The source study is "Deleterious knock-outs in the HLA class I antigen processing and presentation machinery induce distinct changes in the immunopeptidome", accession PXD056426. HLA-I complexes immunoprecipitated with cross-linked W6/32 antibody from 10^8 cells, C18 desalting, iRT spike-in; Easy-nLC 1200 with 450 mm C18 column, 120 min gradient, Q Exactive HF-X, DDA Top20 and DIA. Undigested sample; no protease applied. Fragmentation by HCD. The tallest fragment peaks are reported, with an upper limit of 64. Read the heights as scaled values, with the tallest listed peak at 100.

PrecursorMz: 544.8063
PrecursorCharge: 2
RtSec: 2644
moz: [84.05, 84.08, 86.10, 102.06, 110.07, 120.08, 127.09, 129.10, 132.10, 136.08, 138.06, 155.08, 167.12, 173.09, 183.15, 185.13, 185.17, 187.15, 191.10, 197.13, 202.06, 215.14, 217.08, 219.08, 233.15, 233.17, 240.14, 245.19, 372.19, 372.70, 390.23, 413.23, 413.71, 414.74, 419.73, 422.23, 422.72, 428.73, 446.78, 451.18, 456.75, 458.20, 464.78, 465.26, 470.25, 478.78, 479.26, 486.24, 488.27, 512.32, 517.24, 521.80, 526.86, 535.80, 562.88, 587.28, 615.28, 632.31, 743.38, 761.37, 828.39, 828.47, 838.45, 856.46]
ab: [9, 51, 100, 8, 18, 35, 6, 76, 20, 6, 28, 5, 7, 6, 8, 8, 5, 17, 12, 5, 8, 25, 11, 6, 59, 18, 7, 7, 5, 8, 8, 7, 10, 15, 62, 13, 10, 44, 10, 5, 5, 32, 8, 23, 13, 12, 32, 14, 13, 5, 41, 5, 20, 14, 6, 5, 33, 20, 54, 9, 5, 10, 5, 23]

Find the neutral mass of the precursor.
That works out to 1087.598 Da: (m/z − 1.00728) × 2.

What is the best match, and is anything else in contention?
REAEEKLTL
Chance of being right: 99%

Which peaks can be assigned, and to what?
84.05 imm(E-H2O), 84.08 imm(K-NH3), 86.10 imm(L/I), 102.06 imm(E), 132.10 y1, 215.14 y2-H2O, 233.15 y2, 372.19 b6(2+), 419.73 b7-H2O(2+), 428.73 b7(2+), 470.25 b8-H2O(2+), 479.26 b8(2+), 486.24 b4, 535.80 prec-H2O(2+), 587.28 a5, 615.28 b5, 743.38 b6, 828.47 a7, 838.45 b7-H2O, 856.46 b7

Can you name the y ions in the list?
y1 and y2.

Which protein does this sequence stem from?
Pericentrin (PCNT, O95613), residues 761 to 769.

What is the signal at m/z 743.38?
The peak at m/z 743.38 belongs to b6, i.e. the first 6 residues (REAEEK), charge 1+.